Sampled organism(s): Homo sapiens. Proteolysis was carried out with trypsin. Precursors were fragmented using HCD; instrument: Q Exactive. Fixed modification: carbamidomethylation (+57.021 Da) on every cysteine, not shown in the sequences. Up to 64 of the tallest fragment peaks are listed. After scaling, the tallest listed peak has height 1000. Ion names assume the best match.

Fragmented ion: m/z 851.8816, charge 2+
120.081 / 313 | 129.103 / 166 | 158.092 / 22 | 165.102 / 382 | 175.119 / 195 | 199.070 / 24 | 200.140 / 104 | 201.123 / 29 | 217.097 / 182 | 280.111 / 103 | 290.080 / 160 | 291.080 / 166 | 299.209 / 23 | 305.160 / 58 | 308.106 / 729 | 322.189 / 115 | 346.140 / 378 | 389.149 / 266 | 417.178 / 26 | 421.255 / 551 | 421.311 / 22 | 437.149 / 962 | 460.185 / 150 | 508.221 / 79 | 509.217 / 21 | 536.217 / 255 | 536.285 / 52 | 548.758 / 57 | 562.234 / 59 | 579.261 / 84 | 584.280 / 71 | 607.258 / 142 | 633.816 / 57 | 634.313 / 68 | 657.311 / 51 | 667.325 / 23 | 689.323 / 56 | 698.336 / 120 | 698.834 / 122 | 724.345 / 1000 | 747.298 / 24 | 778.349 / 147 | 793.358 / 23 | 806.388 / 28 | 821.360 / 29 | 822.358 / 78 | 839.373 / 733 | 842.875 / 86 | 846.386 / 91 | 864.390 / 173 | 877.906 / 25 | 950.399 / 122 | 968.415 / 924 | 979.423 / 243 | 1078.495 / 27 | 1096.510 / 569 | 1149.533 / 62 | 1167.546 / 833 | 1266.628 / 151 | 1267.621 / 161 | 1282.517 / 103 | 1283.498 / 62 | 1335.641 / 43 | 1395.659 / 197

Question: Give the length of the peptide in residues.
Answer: 14 residues long.

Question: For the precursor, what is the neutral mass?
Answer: Neutral mass: 1701.749 Da; formula: (m/z − 1.00728) × 2.

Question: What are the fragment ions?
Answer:
* 724.345 = y6
* 437.149 = b3
* 968.415 = y8
* 1167.546 = y10
* 839.373 = y7
* 308.106 = b2
* 1096.510 = y9
* 421.255 = y3
* 120.081 = imm F
* 389.149 = internal CEV
* 536.217 = b4
* 979.423 = b8
* 1395.659 = y12
* 175.119 = y1
* 864.390 = b7
* 1267.621 = y11 M+1
* 290.080 = internal CE
* 1266.628 = y11
* 460.185 = internal CEVA
* 778.349 = y13(2+)
* 607.258 = b5
* 698.834 = y12(2+) M+1
* 950.399 = y8-H2O
* 698.336 = y12(2+)
* 322.189 = y2
* 200.140 = internal AK
* 280.111 = a2
* 1282.517 = b11
* 846.386 = b7-H2O
* 842.875 = parent-H2O(2+)
* 579.261 = a5
* 508.221 = a4
* 584.280 = y10(2+)
* 634.313 = y11(2+) M+1
* 1149.533 = y10-H2O
* 305.160 = y2-NH3
* 548.758 = y9(2+)
* 633.816 = y11(2+)
* 689.323 = y12-H2O(2+)
* 536.285 = y4
* 821.360 = y7-H2O
* 1078.495 = y9-H2O
* 299.209 = internal VAK
* 667.325 = y5
* 158.092 = y1-NH3

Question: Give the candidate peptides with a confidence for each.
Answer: FCEVAKEN[+0.9840]GMDVFR (confidence 99%)

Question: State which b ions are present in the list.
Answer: b2, b3, b4, b5, b7, b8 and b11.